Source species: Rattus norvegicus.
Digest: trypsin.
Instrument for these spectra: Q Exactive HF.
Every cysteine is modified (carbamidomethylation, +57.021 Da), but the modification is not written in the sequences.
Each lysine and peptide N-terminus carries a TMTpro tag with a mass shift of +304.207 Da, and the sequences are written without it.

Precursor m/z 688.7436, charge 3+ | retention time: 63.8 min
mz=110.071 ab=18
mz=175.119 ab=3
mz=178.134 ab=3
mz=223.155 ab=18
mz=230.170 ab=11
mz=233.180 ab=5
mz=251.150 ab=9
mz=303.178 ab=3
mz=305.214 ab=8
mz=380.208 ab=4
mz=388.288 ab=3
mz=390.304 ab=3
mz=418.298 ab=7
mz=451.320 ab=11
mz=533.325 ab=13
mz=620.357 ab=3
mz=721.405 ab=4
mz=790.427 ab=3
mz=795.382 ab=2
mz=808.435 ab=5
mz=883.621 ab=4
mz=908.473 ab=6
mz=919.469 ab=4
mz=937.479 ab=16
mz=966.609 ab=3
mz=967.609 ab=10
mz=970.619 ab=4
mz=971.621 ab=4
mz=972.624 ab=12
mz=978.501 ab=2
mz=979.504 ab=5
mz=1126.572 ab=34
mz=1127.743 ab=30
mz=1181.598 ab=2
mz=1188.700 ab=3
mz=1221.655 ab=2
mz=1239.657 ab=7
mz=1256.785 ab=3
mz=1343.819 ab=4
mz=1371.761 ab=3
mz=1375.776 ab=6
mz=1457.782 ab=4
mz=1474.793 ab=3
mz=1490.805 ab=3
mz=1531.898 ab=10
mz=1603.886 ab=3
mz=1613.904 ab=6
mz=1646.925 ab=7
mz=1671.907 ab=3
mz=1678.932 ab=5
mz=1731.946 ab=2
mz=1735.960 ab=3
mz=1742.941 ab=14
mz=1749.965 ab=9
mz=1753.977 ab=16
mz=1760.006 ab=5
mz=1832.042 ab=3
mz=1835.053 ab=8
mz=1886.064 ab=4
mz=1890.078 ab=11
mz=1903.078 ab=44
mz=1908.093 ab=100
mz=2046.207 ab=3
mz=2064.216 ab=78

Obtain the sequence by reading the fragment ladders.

The neutral mass is 2063.209 Da for the 3+ precursor at m/z 688.7436.

y series read C-terminus first; origin at water plus a proton (19.018):
y1 451.320: +432.302 = K(+304.21)
y2 883.621: +432.301 = K(+304.21)
y4 1127.743: +244.122 = tentatively F + P, or L/I + M, order unknown
y5 1256.785: +129.042 = E
y6 1343.819: +87.034 = S
y8 1531.898: +188.079 = tentatively G + M, or S + T, order unknown
y9 1646.925: +115.027 = D
Step from the final y ion to the whole peptide (MH+): 417.29 = L/I with the terminal +304.21

Beginning at a proton (1.007), read the b ions from the N-terminus:
b1 418.298: +417.291 = L/I with the terminal +304.21
b2 533.325: +115.027 = D
b3 620.357: +87.032 = S
b4 721.405: +101.048 = T
b5 808.435: +87.030 = S
b6 937.479: +129.044 = E
b8 1181.598: +244.119 = tentatively F + P, or L/I + M, order unknown
b9 1613.904: +432.306 = K(+304.21)
MH+ - H2O - last b ion: 432.30 = K(+304.21)

Partial sequence: LDSTSE(244.119 Da)KK. Each L may be isoleucine.

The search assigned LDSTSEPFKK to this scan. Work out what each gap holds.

Gap 244.119 -> PF (244.121)
Peptide mass: 2063.208 Da (calculated).

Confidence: 0.99
Interpreted peaks: whole tag 305.21; a1 390.30; b1 418.30; y1 451.32; b2 533.33; b3 620.36; b4 721.41; b5-H2O 790.43; b5 808.44; y2 883.62; b6-H2O 919.47; b6 937.48; y4 1127.74; b8 1181.60; y5 1256.79; y6 1343.82; y8 1531.90; b9 1613.90; y9 1646.93; precursor 2064.22